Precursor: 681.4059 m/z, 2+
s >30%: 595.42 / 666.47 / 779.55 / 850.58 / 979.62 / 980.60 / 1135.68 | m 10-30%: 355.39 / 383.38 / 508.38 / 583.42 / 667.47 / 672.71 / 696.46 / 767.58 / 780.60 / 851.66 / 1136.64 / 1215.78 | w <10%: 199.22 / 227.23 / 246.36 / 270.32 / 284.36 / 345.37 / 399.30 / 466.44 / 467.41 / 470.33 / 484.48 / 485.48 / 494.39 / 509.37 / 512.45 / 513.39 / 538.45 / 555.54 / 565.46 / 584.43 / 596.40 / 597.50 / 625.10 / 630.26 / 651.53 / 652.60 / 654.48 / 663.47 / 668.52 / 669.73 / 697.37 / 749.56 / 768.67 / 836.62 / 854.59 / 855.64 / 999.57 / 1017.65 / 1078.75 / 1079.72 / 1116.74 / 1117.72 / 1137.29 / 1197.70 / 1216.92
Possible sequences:
1. LLGVEALASYVVK | 99%
Chemical formula: C64H108N14O18; Calculated monoisotopic mass: 1360.7966 Da; Bonds covered: 12 of 12; Precursor neutral mass: 1360.797 Da; Order not fixed by the main ion series: none
Identified fragments: y2 = 246.36; y3 = 345.37; y4 = 508.38; y5 = 595.42; y6 = 666.47; y7 = 779.55; y8 = 850.58; y9 = 979.62; y10 = 1078.75; y11 = 1135.68; y12++ = 625.10; b2 = 227.23; b3 = 284.36; b4 = 383.38; b5 = 512.45; b6 = 583.42; b7 = 696.46; b8 = 767.58; b9 = 854.59; b10 = 1017.65; b11 = 1116.74; b12 = 1215.78; b5-H2O = 494.39; b6-H2O = 565.46; b8-H2O = 749.56; b9-H2O = 836.62; b10-H2O = 999.57; b12-H2O = 1197.70; a2 = 199.22; a4 = 355.39; a5 = 484.48; precursor-H2O++ = 672.71; y4 isotope = 509.37; b5 isotope = 513.39; b6 isotope = 584.43; y5 isotope = 596.40; y6 isotope = 667.47; b7 isotope = 697.37; b8 isotope = 768.67; y7 isotope = 780.60; y8 isotope = 851.66; b9 isotope = 855.64; y9 isotope = 980.60; y10 isotope = 1079.72; y11 isotope = 1136.64; b12 isotope = 1216.92

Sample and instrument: Species in the dataset: Bathymodiolus thermophilus and Bathymodiolus azoricus. The sample: material: gill tissue. Proteolysis: trypsin. Fragment masses are of low resolution, good to about 0.5 m/z.